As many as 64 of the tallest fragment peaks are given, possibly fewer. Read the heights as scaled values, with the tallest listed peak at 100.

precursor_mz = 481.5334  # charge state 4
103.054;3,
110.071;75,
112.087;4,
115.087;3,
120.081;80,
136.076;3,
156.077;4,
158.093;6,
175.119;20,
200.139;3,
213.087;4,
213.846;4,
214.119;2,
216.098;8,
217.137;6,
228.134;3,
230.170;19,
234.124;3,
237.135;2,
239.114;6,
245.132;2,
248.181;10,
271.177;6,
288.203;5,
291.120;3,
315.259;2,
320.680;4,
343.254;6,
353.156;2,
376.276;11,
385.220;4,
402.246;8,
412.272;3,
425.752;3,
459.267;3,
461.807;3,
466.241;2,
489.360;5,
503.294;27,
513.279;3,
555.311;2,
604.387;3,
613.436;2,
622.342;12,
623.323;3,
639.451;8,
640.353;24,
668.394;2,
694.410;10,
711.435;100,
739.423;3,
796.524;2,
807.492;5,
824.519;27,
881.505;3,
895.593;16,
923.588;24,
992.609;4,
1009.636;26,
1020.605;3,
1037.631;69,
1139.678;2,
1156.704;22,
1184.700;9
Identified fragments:
m/z 110.071: imm H
m/z 112.087: imm R-NH3
m/z 120.081: imm F
m/z 158.093: y1-NH3+
m/z 175.119: y1+
m/z 200.139: NL-CO internal
m/z 213.087: PD internal
m/z 214.119: VN internal
m/z 216.098: TN internal
m/z 228.134: NL internal
m/z 230.170: tag ion
m/z 237.135: VH internal
m/z 239.114: HT internal
m/z 271.177: y2-NH3+
m/z 288.203: y2+
m/z 315.259: a1+
m/z 320.680: y5++
m/z 343.254: b1+
m/z 353.156: HTN internal
m/z 385.220: y3-NH3+
m/z 402.246: y3+
m/z 466.241: HTNL internal
m/z 503.294: y4+
m/z 622.342: y5-H2O+
m/z 623.323: y5-NH3+
m/z 640.353: y5+
m/z 694.410: b4-NH3+
m/z 711.435: b4+
m/z 739.423: y6+
m/z 796.524: a5+
m/z 807.492: b5-NH3+
m/z 824.519: b5+
m/z 895.593: a6+
m/z 923.588: b6+
m/z 1009.636: a7+
m/z 1020.605: b7-NH3+
m/z 1037.631: b7+
m/z 1156.704: a8+
m/z 1184.700: b8+
Suggested sequence: [+229.1629]-IRPDIVNFVHTNLR
ID confidence: firm
Chemical formula: C84[13C]4H144N25[15N]O22 | Precursor mass error: -0.4 ppm | Cleavages seen: 11 of 13 | From protein: Large ribosomal subunit protein uL4 (RPL4, P36578) | Specificity: one end was not made by the enzyme

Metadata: Sample from Homo sapiens. Sample details: material: esophageal biopsy; multiplexed: Barrett's esophagus, paired adjacent normal and non-Barrett's control biopsies. Peptides were produced with trypsin as the protease. Instrument for these spectra: Q Exactive HF-X. Fragment peaks have been charge-reduced to 1+ wherever their charge could be determined.